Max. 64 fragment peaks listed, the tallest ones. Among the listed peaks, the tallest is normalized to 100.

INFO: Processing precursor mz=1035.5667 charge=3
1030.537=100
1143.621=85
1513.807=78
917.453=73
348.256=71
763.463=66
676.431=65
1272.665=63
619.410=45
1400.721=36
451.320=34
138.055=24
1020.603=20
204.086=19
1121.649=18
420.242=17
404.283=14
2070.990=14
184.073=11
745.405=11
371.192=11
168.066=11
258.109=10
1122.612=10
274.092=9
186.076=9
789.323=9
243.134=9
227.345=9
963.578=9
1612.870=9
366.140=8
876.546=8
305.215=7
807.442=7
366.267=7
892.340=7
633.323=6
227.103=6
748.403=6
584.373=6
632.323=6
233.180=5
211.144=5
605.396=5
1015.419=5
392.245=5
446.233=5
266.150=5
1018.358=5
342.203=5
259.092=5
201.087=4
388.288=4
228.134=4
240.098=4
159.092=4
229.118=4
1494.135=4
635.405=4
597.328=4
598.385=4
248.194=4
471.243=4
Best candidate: [+304.2071]-DPDIGDLLEQLVEEITGSLSGPAK[+304.2071]
Match probability: 0.99
Mods: a TMTpro tag on the N-terminus and a TMTpro tag on K24
Calculated monoisotopic mass: 3103.6786 Da
Error: -0.1 ppm
Backbone bonds with an ion: 18 of 23
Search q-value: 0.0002
Explained peaks: 451.32 [y1]; 619.41 [y3]; 676.43 [y4]; 763.46 [y5]; 876.55 [y6]; 963.58 [y7]; 1020.60 [y8]; 1121.65 [y9]; 420.24 [b1]; 632.32 [b3]; 745.41 [b4]; 917.45 [b6]; 1030.54 [b7]; 1143.62 [b8]; 1272.67 [b9]; 1400.72 [b10]; 1513.81 [b11]; 1612.87 [b12]; 392.25 [a1]; 229.12 [int(DI)]; 240.10 [int(EQ-H2O)]; 243.13 [int(LE)]; 258.11 [int(EQ)]; 259.09 [int(EE)]; 342.20 [int(DLL)]; 371.19 [int(LEQ)]; 471.24 [int(DLLE)]; 305.22 [whole tag]

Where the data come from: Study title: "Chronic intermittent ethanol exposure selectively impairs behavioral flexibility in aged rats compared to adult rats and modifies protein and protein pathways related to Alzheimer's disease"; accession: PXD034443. Organism: Rattus norvegicus. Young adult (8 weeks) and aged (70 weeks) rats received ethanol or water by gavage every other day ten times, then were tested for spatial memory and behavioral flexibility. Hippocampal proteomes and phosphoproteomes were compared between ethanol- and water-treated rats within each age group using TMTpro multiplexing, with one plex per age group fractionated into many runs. Recorded for this sample: material: hippocampus; time: aged (70 weeks old at start); tmt mix: ethanol gavage and water gavage rats; fraction: 12. Digestion protease: trypsin. Source instrument: Q Exactive HF.